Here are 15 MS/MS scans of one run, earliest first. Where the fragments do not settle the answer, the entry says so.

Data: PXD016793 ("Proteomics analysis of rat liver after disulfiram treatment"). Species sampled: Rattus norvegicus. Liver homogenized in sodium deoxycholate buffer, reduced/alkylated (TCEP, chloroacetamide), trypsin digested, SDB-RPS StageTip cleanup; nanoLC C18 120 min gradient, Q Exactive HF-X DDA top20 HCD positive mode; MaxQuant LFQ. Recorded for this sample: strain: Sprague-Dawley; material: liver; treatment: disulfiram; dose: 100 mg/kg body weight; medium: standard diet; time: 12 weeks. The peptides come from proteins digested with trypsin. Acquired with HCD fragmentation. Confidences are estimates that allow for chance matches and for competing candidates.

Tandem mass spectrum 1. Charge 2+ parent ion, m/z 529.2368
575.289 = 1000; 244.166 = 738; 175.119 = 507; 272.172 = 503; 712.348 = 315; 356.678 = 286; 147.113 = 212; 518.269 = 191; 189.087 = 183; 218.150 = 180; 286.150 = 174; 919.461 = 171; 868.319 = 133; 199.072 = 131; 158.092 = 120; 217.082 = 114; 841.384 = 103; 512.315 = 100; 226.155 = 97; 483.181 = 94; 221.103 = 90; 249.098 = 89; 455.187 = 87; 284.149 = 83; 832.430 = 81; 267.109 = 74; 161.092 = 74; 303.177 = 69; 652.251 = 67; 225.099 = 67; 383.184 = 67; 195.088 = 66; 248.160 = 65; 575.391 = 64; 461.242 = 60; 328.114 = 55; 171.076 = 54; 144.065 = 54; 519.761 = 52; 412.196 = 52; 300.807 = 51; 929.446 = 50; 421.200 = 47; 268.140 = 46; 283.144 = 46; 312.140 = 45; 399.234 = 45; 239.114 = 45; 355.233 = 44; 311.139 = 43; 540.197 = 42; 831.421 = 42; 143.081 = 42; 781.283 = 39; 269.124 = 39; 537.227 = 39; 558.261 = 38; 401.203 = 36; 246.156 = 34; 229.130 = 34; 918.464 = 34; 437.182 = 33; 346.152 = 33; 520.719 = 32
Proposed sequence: DTEHGGSQAR 99%
Error: +0.6 ppm
Source protein: Protein transport protein SEC23 (Sec23a, F7F6X6)
Specificity: one end was not made by the enzyme
Peak labels: 575.289 (y6); 175.119 (y1); 712.348 (y7); 356.678 (y7^2+); 518.269 (y5); 189.087 (a2); 199.072 (b2-H2O); 158.092 (y1-NH3); 217.082 (b2); 841.384 (y8); 483.181 (b4); 249.098 (int EH-H2O); 455.187 (a4); 267.109 (int EH); 195.088 (int HG); 461.242 (y4); 328.114 (b3-H2O); 412.196 (y8-H2O^2+); 421.200 (y8^2+); 239.114 (int EH-CO); 558.261 (y6-NH3); 246.156 (y2); 229.130 (y2-NH3); 520.719 (precursor-NH3^2+)

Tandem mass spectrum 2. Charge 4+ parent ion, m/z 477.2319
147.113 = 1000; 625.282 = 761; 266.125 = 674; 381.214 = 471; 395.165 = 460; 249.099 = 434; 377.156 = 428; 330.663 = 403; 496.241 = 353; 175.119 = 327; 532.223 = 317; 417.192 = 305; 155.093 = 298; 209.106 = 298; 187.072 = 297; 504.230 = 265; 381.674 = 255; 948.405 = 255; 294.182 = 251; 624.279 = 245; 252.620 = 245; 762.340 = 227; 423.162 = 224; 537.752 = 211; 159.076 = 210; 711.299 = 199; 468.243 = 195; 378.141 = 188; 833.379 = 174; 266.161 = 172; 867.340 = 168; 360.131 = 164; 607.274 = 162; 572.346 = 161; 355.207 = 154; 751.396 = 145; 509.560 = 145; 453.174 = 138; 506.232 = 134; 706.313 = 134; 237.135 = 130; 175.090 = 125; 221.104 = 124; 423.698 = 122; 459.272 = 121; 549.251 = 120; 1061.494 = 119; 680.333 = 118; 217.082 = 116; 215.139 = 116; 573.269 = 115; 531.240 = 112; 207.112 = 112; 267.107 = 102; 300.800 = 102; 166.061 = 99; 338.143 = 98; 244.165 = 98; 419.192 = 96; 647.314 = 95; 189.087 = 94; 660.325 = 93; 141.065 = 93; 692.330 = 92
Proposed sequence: none found

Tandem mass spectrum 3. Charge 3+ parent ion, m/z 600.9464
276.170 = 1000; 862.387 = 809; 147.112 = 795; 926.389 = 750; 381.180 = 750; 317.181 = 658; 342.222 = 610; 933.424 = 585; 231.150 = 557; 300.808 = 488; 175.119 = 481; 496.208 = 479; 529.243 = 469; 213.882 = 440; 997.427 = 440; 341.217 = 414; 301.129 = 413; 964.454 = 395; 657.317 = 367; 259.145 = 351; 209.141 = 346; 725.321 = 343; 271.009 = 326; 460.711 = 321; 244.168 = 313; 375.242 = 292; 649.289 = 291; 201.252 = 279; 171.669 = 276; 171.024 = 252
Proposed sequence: FKVEYHAGGSTQN[+0.9840]SM[+15.9949]K 98%
Error: +1.4 ppm
Source protein: Adenosine kinase (Adk, Q64640)
Peak labels: 276.170 (b2); 862.387 (y9-CH4SO); 147.112 (y1); 926.389 (y9); 381.180 (y3); 317.181 (y3-CH4SO); 933.424 (y10-CH4SO); 496.208 (y4); 529.243 (int VEYH); 997.427 (y10); 259.145 (b2-NH3); 725.321 (y6); 375.242 (b3); 649.289 (y12^2+)

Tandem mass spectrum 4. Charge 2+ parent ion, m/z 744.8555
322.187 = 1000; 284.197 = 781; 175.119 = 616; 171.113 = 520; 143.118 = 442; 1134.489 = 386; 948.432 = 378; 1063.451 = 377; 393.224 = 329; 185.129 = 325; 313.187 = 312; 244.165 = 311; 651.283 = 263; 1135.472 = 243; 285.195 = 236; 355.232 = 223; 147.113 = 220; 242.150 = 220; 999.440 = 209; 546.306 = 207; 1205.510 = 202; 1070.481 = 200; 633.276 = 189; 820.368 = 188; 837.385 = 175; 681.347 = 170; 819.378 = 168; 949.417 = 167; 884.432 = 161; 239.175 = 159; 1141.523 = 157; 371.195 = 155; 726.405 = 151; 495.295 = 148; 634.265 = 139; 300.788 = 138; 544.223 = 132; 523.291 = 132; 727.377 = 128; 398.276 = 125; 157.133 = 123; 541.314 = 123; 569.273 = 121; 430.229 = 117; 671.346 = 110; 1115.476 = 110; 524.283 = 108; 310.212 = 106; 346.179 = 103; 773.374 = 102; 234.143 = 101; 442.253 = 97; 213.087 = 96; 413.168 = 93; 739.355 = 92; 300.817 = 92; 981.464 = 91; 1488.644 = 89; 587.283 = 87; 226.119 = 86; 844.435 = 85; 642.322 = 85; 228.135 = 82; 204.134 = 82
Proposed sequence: GILAADE[-18.0106]SVGTM[+15.9949]GNR 40% or GILAADES[-18.0106]VGTM[+15.9949]GNR 30% or GILAADESVGT[-18.0106]M[+15.9949]GNR 10% or GILAAD[-18.0106]ESVGTM[+15.9949]GNR 5%
Source protein: Fructose-bisphosphate aldolase B (Aldob, P00884)
Peak labels, assuming the first: 284.197 (b3); 175.119 (y1); 171.113 (b2); 143.118 (a2); 1134.489 (y11); 948.432 (y9); 1063.451 (y10); 185.129 (int LA); 651.283 (y6); 355.232 (b4); 999.440 (y10-CH4SO); 1205.510 (y12); 1070.481 (y11-CH4SO); 633.276 (y6-H2O); 820.368 (y8-NH3); 837.385 (y8); 819.378 (y8-H2O); 1141.523 (y12-CH4SO); 371.195 (int LAAD); 634.265 (y6-NH3); 523.291 (b6-H2O); 157.133 (int LA-CO); 346.179 (y3); 413.168 (int DE[-18.0106]SV); 739.355 (b8)

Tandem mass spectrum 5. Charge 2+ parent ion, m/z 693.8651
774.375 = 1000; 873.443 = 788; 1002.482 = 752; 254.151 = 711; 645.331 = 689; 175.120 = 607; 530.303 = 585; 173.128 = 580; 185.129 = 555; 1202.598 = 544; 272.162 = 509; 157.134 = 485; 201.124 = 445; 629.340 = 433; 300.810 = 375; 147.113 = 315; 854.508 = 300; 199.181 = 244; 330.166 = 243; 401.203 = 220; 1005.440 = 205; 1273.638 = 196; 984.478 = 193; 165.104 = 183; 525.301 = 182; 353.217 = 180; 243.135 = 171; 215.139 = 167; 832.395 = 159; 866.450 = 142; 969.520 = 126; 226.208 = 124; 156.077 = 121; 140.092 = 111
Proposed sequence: IASLEVEN[+0.9840]QNLR 95%
Error: +0.4 ppm
Peak labels: 774.375 (y6); 873.443 (y7); 1002.482 (y8); 254.151 (b3-H2O); 645.331 (y5); 175.120 (y1); 530.303 (y4); 173.128 (int SL-CO); 185.129 (b2); 1202.598 (y10); 272.162 (b3); 157.134 (a2); 201.124 (int SL); 330.166 (int SLE); 401.203 (int ASLE); 1273.638 (y11); 984.478 (y8-H2O); 243.135 (int LE); 215.139 (int LE-CO)

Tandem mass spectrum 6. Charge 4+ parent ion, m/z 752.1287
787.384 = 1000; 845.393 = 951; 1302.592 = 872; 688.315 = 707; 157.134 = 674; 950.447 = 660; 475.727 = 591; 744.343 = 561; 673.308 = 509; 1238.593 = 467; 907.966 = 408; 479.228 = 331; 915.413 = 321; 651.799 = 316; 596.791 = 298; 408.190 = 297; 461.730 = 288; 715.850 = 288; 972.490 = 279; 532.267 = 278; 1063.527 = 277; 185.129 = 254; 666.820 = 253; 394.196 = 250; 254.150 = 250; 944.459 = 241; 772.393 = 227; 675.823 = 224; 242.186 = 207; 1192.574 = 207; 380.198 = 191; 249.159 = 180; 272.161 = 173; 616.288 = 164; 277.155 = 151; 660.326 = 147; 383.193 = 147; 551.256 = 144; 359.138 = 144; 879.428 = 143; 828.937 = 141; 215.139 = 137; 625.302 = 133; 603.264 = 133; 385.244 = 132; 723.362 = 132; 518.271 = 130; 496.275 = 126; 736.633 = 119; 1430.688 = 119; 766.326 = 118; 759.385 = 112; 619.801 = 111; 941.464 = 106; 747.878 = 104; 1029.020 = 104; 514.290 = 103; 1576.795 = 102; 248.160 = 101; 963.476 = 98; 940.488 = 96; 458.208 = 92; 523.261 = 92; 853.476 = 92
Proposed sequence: ALNDHHVYLEGTLLKPN[+0.9840]MLTAGHAC[+57.0215]TK 85% or ALNDHHVYLEGTLLKPNMLTAGHAC[+57.0215]TK isolated at M+1 5%
Error: -1.4 ppm
Source protein: Fructose-bisphosphate aldolase B (Aldob, P00884)
Peak labels, assuming the first: 787.384 (b7); 845.393 (y8); 688.315 (b6); 157.134 (a2); 950.447 (b8); 475.727 (b8^2+); 744.343 (y7); 673.308 (y6); 479.228 (y4); 596.791 (b10^2+); 408.190 (y3); 532.267 (b9^2+); 1063.527 (b9); 185.129 (b2); 666.820 (b12-H2O^2+); 394.196 (b7^2+); 254.150 (int GTL-H2O); 675.823 (b12^2+); 242.186 (int LK); 1192.574 (b10); 249.159 (int YL-CO); 272.161 (int GTL); 616.288 (y5); 277.155 (int YL); 551.256 (b5); 215.139 (int TL); 625.302 (b11^2+); 385.244 (int GTLL); 723.362 (b13-H2O^2+); 759.385 (a7); 747.878 (precursor-NH3^4+); 248.160 (y2); 963.476 (y18-NH3^2+); 523.261 (b9-H2O^2+)

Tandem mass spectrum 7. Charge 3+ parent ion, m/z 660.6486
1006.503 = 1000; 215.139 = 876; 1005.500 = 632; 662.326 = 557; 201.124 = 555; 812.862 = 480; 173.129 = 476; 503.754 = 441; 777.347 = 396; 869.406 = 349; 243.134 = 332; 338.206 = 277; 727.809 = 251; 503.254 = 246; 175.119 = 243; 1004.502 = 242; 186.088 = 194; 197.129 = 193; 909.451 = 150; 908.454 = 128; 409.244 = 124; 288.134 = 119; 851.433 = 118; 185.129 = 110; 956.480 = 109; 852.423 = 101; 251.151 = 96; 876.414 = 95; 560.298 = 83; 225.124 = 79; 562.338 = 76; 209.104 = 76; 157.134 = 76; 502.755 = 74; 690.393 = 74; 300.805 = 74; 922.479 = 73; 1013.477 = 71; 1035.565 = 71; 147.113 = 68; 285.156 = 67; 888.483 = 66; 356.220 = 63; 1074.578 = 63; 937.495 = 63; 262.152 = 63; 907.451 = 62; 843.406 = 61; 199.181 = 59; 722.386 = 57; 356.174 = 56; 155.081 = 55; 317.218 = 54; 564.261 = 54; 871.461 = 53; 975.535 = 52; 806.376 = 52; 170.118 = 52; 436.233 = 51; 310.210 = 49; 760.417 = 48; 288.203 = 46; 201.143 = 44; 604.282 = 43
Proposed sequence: EIIAVSC[+57.0215]GPPQC[+57.0215]QETIR with a sodium ion in place of a proton (+21.982 Da); the site is not settled 40%
Peak labels: 1006.503 (b10-H2O); 215.139 (a2); 812.862 (y14^2+); 777.347 (y13^2+); 869.406 (y15^2+); 243.134 (b2); 338.206 (b3-H2O); 727.809 (y12^2+); 175.119 (y1); 909.451 (b9-H2O); 409.244 (b4-H2O); 185.129 (int IA); 225.124 (b2-H2O); 157.134 (int IA-CO); 356.220 (b3); 155.081 (int GP); 288.203 (y2); 604.282 (y10^2+)

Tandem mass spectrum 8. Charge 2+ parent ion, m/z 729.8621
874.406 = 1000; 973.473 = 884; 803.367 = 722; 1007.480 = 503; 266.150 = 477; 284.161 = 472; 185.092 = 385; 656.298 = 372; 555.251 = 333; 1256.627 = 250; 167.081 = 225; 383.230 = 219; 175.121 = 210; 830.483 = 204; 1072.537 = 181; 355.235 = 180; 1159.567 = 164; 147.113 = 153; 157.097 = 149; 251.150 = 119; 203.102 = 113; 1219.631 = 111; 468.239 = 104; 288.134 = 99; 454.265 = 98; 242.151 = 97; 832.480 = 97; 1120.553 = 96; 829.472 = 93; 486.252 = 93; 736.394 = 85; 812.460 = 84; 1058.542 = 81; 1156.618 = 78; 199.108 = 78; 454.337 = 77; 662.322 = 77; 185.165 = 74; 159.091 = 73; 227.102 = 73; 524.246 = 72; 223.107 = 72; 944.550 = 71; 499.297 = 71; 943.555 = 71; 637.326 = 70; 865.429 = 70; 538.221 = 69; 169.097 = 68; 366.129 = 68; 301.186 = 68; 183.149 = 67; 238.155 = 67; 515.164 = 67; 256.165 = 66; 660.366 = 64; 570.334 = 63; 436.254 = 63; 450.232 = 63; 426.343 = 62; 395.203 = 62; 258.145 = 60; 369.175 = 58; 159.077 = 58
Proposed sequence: TTPSVVAFTPD[-18.0106]GER 65% or TTPSVVAFTPDGE[-18.0106]R 20%
Source protein: Stress-70 protein, mitochondrial (Hspa9, P48721)
Peak labels, assuming the first: 874.406 (y8); 973.473 (y9); 803.367 (y7); 266.150 (int PSV-H2O); 284.161 (int PSV); 185.092 (b2-H2O); 656.298 (y6); 555.251 (y5); 1256.627 (y12); 383.230 (int PSVV); 175.121 (y1); 1072.537 (y10); 1159.567 (y11); 203.102 (b2); 468.239 (b5-H2O); 454.265 (int PSVVA); 486.252 (b5); 199.108 (int TP); 538.221 (y5-NH3); 369.175 (b4-H2O)

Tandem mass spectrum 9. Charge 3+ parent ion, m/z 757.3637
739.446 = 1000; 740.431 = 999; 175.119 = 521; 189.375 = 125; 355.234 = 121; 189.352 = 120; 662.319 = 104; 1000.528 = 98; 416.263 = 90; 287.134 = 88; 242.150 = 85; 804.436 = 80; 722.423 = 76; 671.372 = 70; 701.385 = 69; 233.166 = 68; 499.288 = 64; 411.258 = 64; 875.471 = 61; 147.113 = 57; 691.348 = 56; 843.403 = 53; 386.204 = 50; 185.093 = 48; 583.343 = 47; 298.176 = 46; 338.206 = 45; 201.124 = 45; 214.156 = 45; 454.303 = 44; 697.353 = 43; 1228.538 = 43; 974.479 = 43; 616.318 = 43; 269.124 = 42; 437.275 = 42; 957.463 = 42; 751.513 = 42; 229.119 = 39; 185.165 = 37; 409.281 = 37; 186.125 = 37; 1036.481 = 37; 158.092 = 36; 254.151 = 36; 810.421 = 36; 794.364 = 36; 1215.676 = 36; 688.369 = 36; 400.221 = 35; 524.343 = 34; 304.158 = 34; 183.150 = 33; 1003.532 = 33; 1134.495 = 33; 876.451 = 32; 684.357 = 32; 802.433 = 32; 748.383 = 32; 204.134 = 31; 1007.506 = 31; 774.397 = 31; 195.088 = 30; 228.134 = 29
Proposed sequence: GHPLGATGLAQC[+57.0215]AELC[+57.0215]W[+31.9898]QLR 40%
Peak labels: 175.119 (y1); 416.263 (y3); 804.436 (b9); 875.471 (b10); 691.348 (b8); 616.318 (b7-H2O); 1036.481 (y7); 158.092 (y1-NH3); 794.364 (y5); 1003.532 (b11); 195.088 (b2)

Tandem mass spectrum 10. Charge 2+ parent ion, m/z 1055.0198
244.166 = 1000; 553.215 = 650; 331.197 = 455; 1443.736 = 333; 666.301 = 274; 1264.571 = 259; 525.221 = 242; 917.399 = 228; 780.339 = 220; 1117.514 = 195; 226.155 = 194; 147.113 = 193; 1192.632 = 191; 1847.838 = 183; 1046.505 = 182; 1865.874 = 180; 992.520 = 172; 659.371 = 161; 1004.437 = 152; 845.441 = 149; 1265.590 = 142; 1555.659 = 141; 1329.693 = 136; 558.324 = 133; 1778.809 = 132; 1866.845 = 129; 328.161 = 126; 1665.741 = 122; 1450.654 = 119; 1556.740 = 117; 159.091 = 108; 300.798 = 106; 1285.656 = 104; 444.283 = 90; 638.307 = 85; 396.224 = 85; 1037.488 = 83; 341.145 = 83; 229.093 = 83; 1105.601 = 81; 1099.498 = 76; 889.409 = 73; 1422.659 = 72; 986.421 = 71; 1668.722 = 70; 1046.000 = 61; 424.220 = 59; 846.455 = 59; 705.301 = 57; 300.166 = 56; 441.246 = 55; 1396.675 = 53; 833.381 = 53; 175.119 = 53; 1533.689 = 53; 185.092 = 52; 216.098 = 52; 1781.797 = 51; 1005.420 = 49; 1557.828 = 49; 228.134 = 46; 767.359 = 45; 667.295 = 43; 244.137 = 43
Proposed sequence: FN[-17.0265]GGGHINHSIFWTNLSPK 70%
Peak labels: 244.166 (y2); 553.215 (b6); 331.197 (y3); 1443.736 (y12); 666.301 (b7); 1264.571 (b12); 525.221 (a6); 917.399 (b9); 780.339 (b8); 1117.514 (b11); 226.155 (y2-H2O); 147.113 (y1); 1192.632 (y10); 1847.838 (b17-H2O); 1046.505 (precursor-NH3^2+); 1865.874 (b17); 992.520 (y8); 659.371 (y6); 1004.437 (b10); 845.441 (y7); 1329.693 (y11); 558.324 (y5); 1665.741 (b15); 1450.654 (b13); 159.091 (immonium W); 444.283 (y4); 638.307 (a7); 1105.601 (y9); 1099.498 (b11-H2O); 889.409 (a9); 1422.659 (a13); 986.421 (b10-H2O); 1046.000 (precursor-H2O^2+); 833.381 (b15^2+); 1533.689 (b14-H2O); 185.092 (int SP); 216.098 (int TN); 228.134 (int IN); 767.359 (b14-H2O^2+)

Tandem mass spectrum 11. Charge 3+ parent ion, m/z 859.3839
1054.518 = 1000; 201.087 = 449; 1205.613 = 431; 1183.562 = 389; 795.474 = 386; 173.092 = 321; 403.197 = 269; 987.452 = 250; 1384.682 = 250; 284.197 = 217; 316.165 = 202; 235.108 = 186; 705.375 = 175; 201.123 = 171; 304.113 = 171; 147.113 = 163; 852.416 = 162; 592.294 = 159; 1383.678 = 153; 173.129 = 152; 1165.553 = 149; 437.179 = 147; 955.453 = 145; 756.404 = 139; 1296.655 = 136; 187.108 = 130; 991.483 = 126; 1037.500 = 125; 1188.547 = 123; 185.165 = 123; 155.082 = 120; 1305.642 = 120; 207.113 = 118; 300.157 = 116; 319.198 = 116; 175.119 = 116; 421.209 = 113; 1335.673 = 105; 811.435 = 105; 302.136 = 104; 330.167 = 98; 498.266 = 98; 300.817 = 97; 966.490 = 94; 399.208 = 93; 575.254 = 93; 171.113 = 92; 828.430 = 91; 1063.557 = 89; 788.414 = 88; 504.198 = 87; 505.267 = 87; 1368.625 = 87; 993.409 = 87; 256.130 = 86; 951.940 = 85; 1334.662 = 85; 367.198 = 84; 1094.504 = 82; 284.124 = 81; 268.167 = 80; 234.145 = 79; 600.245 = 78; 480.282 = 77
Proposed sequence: AETSDVANAVLDGADC[+57.0215]IM[+15.9949]LSGETAK + a sodium ion in place of a proton (+21.982 Da) (site open) 90%
Source protein: Pyruvate kinase PKLR (Pklr, P12928)
Peak labels: 1054.518 (b11-NH3); 201.087 (b2); 173.092 (a2); 987.452 (y19^2+); 284.197 (int AVL); 705.375 (y7); 201.123 (y2-NH3); 304.113 (int TSD); 147.113 (y1); 852.416 (y8); 592.294 (y6); 955.453 (y19-CH4SO^2+); 1188.547 (y23^2+); 319.198 (y3); 421.209 (int AVLD[+21.9819]); 302.136 (b3); 788.414 (y8-CH4SO); 504.198 (b5); 505.267 (y5); 1368.625 (y13); 951.940 (y18^2+); 1094.504 (y21^2+); 284.124 (b3-H2O)

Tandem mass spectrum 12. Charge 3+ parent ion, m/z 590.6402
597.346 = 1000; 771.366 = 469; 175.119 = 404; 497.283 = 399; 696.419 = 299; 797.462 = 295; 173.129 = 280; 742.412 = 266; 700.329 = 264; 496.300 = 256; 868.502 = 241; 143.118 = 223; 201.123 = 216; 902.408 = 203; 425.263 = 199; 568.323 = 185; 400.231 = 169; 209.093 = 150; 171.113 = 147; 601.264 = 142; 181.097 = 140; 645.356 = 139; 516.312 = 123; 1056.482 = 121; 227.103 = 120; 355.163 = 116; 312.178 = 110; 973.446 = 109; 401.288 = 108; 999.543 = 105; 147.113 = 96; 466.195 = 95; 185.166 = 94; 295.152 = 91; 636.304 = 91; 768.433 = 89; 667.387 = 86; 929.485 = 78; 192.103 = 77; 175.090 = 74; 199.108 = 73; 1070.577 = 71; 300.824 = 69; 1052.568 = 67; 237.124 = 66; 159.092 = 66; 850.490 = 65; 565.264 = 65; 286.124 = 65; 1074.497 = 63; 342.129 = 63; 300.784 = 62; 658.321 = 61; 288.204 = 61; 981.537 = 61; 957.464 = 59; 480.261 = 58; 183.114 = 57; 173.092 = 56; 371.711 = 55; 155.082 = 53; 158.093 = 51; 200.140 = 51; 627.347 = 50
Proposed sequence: YT[-18.0106]PEQVAMATVTALHR 55% or YTPE[-18.0106]QVAMATVTALHR 30%
Source protein: Fructose-bisphosphate aldolase B (Aldob, P00884)
Peak labels, assuming the first: 597.346 (y5); 771.366 (b7); 175.119 (y1); 696.419 (y6); 797.462 (y7); 173.129 (int TV-CO); 700.329 (b6); 496.300 (y4); 868.502 (y8); 143.118 (int VA-CO); 201.123 (int TV); 902.408 (b8); 425.263 (y3); 209.093 (int PE-H2O); 171.113 (int VA); 601.264 (b5); 181.097 (int T[-18.0106]P); 1056.482 (b10-H2O); 227.103 (int PE); 355.163 (int PEQ); 312.178 (y2); 973.446 (b9); 999.543 (y9); 295.152 (y2-NH3); 199.108 (int PE-CO); 1070.577 (y10); 1052.568 (y10-H2O); 850.490 (y8-H2O); 1074.497 (b10); 981.537 (y9-H2O); 183.114 (int TV-H2O); 173.092 (int AT); 155.082 (int AT-H2O); 158.093 (y1-NH3)

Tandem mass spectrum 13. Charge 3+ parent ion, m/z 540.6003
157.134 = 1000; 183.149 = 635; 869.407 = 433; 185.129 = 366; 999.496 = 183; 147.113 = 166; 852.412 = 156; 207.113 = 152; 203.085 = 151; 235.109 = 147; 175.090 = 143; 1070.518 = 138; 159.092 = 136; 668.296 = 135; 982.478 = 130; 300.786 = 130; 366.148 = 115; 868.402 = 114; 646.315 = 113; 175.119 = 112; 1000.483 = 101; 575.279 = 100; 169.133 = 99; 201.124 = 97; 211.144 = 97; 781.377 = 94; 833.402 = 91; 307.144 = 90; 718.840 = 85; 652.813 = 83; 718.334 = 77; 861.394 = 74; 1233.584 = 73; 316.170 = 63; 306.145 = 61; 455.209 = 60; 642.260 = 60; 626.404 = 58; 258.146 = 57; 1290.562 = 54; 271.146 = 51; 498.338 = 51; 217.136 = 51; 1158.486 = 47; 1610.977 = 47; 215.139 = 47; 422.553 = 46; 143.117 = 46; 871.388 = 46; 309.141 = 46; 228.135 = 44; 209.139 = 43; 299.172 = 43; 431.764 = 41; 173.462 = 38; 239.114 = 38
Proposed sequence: ALMAYAFALAGNQEK and a sodium ion in place of a proton (+21.982 Da), position not fixed by the fragments 90%
Peak labels: 157.134 (a2); 185.129 (b2); 999.496 (y9); 147.113 (y1); 852.412 (y8); 1070.518 (y10); 668.296 (y6); 366.148 (int MAY); 781.377 (y7); 718.840 (y13^2+ isotope); 652.813 (y12^2+); 718.334 (y13^2+); 1233.584 (y11); 316.170 (b3); 306.145 (int AYA)

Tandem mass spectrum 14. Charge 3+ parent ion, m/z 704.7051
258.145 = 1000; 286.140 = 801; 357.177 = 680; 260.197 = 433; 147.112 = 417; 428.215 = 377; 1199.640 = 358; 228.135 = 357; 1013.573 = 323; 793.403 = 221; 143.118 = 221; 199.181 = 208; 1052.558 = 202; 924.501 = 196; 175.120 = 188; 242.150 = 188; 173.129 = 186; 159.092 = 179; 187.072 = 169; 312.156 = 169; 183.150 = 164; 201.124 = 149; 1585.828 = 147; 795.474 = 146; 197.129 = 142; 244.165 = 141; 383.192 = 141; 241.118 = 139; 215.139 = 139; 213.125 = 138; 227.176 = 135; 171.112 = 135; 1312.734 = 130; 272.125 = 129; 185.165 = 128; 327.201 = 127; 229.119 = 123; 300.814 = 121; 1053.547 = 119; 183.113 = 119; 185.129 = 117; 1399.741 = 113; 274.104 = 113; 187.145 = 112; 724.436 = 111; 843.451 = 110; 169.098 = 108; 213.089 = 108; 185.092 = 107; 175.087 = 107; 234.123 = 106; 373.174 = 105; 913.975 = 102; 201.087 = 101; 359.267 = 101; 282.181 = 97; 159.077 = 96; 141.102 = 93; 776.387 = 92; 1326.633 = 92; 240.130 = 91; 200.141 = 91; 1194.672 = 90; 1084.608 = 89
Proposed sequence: [+57.0215]-VEAAVGESLFQEAHEVVLK 70%
Peak labels: 258.145 (a2); 286.140 (b2); 357.177 (b3); 260.197 (y2); 147.112 (y1); 428.215 (b4); 1199.640 (y10); 228.135 (int AVG); 793.403 (y14^2+); 143.118 (int AV-CO); 1052.558 (y9); 924.501 (y8); 242.150 (int AAV); 173.129 (int SL-CO); 187.072 (int GE); 201.124 (int SL); 1585.828 (y14); 795.474 (y7); 171.112 (int AV); 1312.734 (y11); 272.125 (int EAA); 229.119 (int EV); 183.113 (int SL-H2O); 1399.741 (y12); 274.104 (int GES); 724.436 (y6); 373.174 (int VGES); 913.975 (y17^2+); 201.087 (int EA); 359.267 (y3); 159.077 (int GE-CO)

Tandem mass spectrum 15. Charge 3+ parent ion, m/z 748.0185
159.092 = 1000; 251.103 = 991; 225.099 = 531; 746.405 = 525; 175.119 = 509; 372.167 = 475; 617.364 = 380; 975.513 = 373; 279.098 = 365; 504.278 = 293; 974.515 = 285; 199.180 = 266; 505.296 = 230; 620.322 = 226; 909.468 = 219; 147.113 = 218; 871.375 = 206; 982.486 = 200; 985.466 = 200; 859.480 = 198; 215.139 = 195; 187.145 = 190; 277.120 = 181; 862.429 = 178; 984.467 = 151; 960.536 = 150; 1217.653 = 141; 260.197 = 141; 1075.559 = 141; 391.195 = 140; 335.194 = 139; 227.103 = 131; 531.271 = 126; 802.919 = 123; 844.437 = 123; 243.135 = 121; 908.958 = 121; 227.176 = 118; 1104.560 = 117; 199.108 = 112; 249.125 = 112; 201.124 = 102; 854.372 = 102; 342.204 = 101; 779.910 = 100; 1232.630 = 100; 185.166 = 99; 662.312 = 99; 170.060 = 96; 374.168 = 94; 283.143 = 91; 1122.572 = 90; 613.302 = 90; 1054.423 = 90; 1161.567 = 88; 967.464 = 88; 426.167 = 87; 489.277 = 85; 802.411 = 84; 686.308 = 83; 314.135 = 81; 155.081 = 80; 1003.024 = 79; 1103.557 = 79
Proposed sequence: DYFEEYGKIDTIEIITDR with a sodium ion in place of a proton (+21.982 Da); the site is not settled 90%
Source protein: Heterogeneous nuclear ribonucleoproteins A2/B1 (Hnrnpa2b1, A7VJC2)
Peak labels: 251.103 (a2); 746.405 (y6); 175.119 (y1); 617.364 (y5); 279.098 (b2); 504.278 (y4); 909.468 (y15^2+ isotope); 982.486 (y16^2+); 859.480 (y7); 960.536 (y8); 1075.559 (y9); 391.195 (y3); 844.437 (y14^2+); 908.958 (y15^2+); 374.168 (y3-NH3); 1054.423 (b8); 426.167 (b3)